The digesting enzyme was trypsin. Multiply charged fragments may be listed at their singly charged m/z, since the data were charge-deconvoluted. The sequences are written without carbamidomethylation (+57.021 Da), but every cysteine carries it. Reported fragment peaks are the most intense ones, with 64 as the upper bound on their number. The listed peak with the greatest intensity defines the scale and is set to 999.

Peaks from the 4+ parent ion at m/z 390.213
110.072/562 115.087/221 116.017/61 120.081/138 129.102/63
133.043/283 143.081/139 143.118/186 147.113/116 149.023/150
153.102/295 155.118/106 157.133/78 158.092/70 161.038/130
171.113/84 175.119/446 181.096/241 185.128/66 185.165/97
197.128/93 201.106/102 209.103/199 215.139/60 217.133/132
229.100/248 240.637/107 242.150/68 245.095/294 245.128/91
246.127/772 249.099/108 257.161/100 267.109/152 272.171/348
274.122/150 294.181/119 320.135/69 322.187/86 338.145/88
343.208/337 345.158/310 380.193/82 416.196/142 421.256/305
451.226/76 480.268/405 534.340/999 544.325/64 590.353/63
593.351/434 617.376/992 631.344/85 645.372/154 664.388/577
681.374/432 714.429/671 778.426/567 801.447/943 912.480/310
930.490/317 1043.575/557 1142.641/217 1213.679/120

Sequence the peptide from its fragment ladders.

The precursor ion (m/z 390.213, charge 4+) has a neutral mass of 1556.823 Da.

Beginning at water plus a proton (19.018), read the y ions from the C-terminus:
y1 175.119: +156.101 = R
y2 272.171: +97.052 = P
y3 343.208: +71.037 = A
y4 480.268: +137.060 = H
y5 593.351: +113.083 = L/I
y6 664.388: +71.037 = A
y7 801.447: +137.059 = H
y8 930.490: +129.043 = E
y9 1043.575: +113.085 = L/I
y10 1142.641: +99.066 = V
y11 1213.679: +71.038 = A
Interval from the last y ion to the full peptide (MH+): 344.15 = a stretch of undetermined residues

b series, reading in from the N-terminus, initial value a proton (1.007):
b2 274.122: +273.115 = a gap, perhaps C(+57.02) + L/I, or S + W
b3 345.158: +71.036 = A
b4 416.196: +71.038 = A

These steps get as far as <273.115>AAVLEHALHAPR, leaving the gaps open. Any L could be I.

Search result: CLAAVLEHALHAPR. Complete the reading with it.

273.115: C(cam)L, 273.115 by calculation
Its calculated mass is 1556.825 Da, and the precursor gives 1556.823.

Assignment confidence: secure
Peak assignments: 110.072 is immonium H, 115.087 is internal AA-CO, 133.043 is a1, 143.081 is internal AA, 143.118 is internal AV-CO, 157.133 is internal LA-CO, 158.092 is y1-NH3, 171.113 is internal AV, 175.119 is y1, 185.128 is internal LA, 209.103 is internal HA, 240.637 is y4++, 242.150 is internal AAV, 246.127 is a2, 249.099 is internal EH-H2O, 267.109 is internal EH, 272.171 is y2, 274.122 is b2, 320.135 is internal EHA-H2O, 322.187 is internal HAL, 338.145 is internal EHA, 343.208 is y3, 345.158 is b3, 380.193 is internal LEH, 416.196 is b4, 451.226 is internal LEHA, 480.268 is y4, 593.351 is y5, 664.388 is y6, 801.447 is y7, 912.480 is y8-H2O, 930.490 is y8, 1043.575 is y9, 1142.641 is y10, 1213.679 is y11